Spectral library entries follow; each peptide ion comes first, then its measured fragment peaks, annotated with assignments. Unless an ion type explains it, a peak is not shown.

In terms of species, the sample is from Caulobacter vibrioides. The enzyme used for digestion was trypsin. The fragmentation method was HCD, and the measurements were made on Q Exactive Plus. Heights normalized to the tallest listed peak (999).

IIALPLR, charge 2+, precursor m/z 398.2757
	70.066, 34 <Imm-P>
	86.097, 999 <Imm-L/I>
	175.119, 101 <y1>
	199.180, 412 <a2>
	227.175, 102 <b2>
	298.216, 27 <b3>
	368.229, 111 <y3-NH3>
	385.256, 70 <y3>
	498.342, 25 <y4>
	569.377, 487 <y5>
	682.456, 91 <y6>
Match confidence: 0.99